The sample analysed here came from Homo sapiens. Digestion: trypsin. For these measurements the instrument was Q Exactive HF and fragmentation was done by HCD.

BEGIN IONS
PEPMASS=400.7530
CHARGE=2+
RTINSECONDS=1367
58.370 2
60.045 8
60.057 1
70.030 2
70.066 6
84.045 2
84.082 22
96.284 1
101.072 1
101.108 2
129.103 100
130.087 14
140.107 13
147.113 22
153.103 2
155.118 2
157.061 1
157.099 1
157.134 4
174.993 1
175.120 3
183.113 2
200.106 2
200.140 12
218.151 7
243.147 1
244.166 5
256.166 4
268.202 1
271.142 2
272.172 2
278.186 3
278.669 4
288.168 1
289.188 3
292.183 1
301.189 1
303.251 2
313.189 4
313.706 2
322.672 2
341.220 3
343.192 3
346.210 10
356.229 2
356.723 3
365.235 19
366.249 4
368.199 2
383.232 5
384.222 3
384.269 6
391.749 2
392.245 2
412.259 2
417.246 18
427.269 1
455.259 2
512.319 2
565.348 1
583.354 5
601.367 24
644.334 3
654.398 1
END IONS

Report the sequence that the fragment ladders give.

For the precursor at m/z 400.7530 in charge state 2+, the neutral mass is 799.491 Da.

We read the y series from the C-terminus, starting from water plus a proton (19.018):
y1 147.113: +128.095 = K
y2 218.151: +71.038 = A
y3 289.188: +71.037 = A
y4 346.210: +57.022 = G
y5 417.246: +71.036 = A
y 601.367: +184.121 = maybe A + L/I; order not shown
Interval from the last y ion to the full peptide (MH+): 199.13 = maybe A + K; order not shown

Reading the b ions from the N-terminus, with a proton (1.007) as the start:
b2 200.140: +199.133 = maybe A + K; order not shown
b 512.319: +312.179 = an unread stretch
b 583.354: +71.035 = A
b 654.398: +71.044 = A
MH+ minus water minus the last b ion: 128.09 = K

Reading, N- to C-terminus: [gap 199.133][gap 184.121]AGAAK (unresolved stretches are given as masses).

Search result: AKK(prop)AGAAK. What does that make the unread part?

AK accounts for the 199.133 gap (calc. 199.132).
K(prop) accounts for the 184.121 gap (calc. 184.121).
The peptide's calculated mass is 799.492 Da.

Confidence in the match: very likely, 90%
Matched peaks: 84.08 (Imm-K-17) | 101.11 (Imm-K) | 129.10 (y1-18) | 130.09 (y1-17) | 147.11 (y1) | 183.11 (b2-17) | 200.11 (AGA internal) | 200.14 (b2) | 218.15 (y2) | 271.14 (AGAA internal) | 289.19 (y3) | 292.18 (b6^2+) | 301.19 (y6^2+) | 313.19 (K(prop)AG internal) | 346.21 (y4) | 356.72 (y7-17^2+) | 365.24 (y7^2+) | 366.25 (b3-18) | 391.75 (p-18^2+) | 392.25 (p-17^2+) | 417.25 (y5) | 512.32 (b5) | 565.35 (b6-18) | 583.35 (b6) | 601.37 (y6) | 654.40 (b7)